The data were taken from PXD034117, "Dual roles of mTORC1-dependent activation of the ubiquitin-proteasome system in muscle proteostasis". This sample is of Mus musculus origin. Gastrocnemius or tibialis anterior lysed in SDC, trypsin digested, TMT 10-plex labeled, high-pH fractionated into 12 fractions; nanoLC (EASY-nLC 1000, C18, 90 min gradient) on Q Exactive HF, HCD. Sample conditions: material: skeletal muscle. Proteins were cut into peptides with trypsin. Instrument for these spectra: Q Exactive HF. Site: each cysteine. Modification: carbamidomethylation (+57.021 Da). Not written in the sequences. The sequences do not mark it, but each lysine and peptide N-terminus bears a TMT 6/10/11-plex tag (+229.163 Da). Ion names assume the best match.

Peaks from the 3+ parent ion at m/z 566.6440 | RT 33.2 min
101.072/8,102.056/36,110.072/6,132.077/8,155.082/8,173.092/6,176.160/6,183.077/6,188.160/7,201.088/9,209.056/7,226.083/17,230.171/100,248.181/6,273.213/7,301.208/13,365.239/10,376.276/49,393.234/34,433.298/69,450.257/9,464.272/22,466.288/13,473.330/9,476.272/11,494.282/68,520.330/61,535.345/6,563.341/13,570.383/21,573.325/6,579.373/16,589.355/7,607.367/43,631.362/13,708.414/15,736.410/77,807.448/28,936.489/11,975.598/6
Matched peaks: imm. Q = 101.072 | imm. E = 102.056 | int. EA-CO = 173.092 | int. EA-H2O = 183.077 | int. EA = 201.088 | whole tag = 230.171 | a(1) = 365.239 | y(1) = 376.276 | b(1) = 393.234 | y(2) = 433.298 | a(2) = 466.288 | b(2)-H2O = 476.272 | b(2) = 494.282 | y(3) = 520.330 | a(3) = 579.373 | b(3)-H2O = 589.355 | b(3) = 607.367 | y(4)-NH3 = 631.362 | a(4) = 708.414 | b(4) = 736.410 | b(5) = 807.448 | b(6) = 936.489
Leading candidate: YTIEAENQSGK
ID confidence: 99%
Runners-up: none found
PTMs: only the fixed ones
Formula: C68[13C]8H122N16[15N]2O25
Calculated monoisotopic mass: 1696.9038 Da
Cleavages seen: 9 of 10
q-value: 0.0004
From protein: Titin (Ttn, A2ASS6)
Organism: Mus musculus